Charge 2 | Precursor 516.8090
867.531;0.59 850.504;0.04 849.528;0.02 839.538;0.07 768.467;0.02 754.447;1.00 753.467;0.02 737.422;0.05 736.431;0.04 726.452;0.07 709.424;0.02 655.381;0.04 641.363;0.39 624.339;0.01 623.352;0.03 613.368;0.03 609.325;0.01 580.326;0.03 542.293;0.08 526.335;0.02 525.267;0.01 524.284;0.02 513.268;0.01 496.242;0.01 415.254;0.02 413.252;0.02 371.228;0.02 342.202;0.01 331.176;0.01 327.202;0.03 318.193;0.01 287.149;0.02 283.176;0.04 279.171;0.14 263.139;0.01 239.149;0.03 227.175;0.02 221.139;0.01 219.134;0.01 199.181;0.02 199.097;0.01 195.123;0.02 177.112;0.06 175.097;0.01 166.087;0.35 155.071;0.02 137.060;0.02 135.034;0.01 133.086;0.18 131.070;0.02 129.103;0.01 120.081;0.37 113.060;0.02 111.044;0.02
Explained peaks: 166.09 is y1 +F, 279.17 is y2 +L, 413.25 is b4, 542.29 is b5 +E, 641.36 is b6 +V, 754.45 is b7 +L, 867.53 is b8 +L, 524.28 is b5-H2O, 525.27 is b5-NH3, 263.14 is b5-NH3++, 623.35 is b6-H2O, 624.34 is b6-NH3, 736.43 is b7-H2O, 737.42 is b7-NH3, 849.53 is b8-H2O, 850.50 is b8-NH3, 613.37 is a6, 726.45 is a7, 839.54 is a8, 199.18 is internal LL-CO, 227.18 is internal LL, 342.20 is internal LEV, 120.08 is imm F
Candidates, best first: {"KGNLEVLLF": 0.99}
Intensity explained: 81%
Bond coverage: 5 of 8
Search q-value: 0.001

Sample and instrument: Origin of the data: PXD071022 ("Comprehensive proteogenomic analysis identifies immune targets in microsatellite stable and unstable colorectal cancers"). Origin (species): Homo sapiens. Sample details: material: primary tumor tissue (colon); clinical group: gastrointestinal stromal tumor; extract: HLA class I peptides (W6/32 immunoprecipitation). No enzymatic digestion preceded the measurement of these peptides. Instrument: Orbitrap Ascend.